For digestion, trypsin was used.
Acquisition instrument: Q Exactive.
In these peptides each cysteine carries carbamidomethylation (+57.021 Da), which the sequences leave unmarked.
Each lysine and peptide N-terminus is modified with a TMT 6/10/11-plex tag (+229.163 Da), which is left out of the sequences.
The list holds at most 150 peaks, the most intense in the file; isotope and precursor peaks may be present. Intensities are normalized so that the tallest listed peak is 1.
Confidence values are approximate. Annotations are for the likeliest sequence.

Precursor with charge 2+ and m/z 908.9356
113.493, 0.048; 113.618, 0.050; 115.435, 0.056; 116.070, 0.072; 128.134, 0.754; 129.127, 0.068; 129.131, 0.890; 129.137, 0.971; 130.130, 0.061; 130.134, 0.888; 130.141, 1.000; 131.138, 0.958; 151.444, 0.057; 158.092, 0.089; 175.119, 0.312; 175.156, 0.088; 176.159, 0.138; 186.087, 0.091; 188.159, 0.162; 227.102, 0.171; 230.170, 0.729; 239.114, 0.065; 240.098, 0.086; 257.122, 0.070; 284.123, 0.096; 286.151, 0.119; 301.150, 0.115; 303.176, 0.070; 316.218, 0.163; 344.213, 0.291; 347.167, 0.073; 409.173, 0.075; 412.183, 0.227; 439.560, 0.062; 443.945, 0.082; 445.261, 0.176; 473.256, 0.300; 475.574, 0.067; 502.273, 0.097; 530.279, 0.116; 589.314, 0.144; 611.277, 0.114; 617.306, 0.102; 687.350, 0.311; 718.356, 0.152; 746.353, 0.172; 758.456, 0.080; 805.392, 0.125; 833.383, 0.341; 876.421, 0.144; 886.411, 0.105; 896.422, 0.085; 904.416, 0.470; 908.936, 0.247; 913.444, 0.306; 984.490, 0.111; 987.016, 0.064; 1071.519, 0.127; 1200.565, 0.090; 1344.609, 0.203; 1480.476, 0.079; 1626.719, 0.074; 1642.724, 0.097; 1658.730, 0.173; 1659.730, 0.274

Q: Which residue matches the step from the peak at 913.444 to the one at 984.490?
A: A difference of 71.046 is observed; it matches alanine (A), residue mass 71.037.

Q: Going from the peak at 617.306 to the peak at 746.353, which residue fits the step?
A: A difference of 129.047 is observed; it matches glutamate (E), residue mass 129.043.

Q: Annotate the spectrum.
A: {"128.134": "tag reporter", "129.127": "tag reporter", "129.131": "tag reporter", "129.137": "tag reporter", "130.130": "tag reporter", "130.134": "tag reporter", "130.141": "tag reporter", "131.138": "tag reporter", "158.092": "y1-NH3", "175.119": "y1", "186.087": "internal-GQ", "227.102": "internal-PE", "230.170": "intact tag", "257.122": "internal-QQ", "284.123": "internal-PEG", "286.151": "y2-NH3", "303.176": "y2", "316.218": "a1", "344.213": "b1", "412.183": "internal-PEGQ", "445.261": "a2", "473.256": "b2", "502.273": "y4", "530.279": "b3", "589.314": "a4", "611.277": "internal-PEGQAQ", "617.306": "b4", "687.350": "y6", "718.356": "a5", "746.353": "b5", "805.392": "a6", "833.383": "b6", "876.421": "a7", "886.411": "b7-H2O", "896.422": "y8-NH3", "904.416": "b7", "908.936": "precursor(2+)", "913.444": "y8", "984.490": "y9", "1071.519": "y10", "1200.565": "y11", "1344.609": "y13", "1642.724": "b14"}

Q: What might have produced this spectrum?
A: NEGSESAPEGQAQQR (99%)

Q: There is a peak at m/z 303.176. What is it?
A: Ion y2 is the peak at m/z 303.176: the last 2 residues (QR), charge 1+.

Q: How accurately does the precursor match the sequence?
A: Calculation gives m/z 908.9348, hence an error of +0.9 ppm.

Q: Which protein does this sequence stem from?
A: Y-box-binding protein 1 (YBX1, P67809), residues 171 to 185.

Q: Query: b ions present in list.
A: b1, b2, b3, b4, b5, b6, b7 and b14.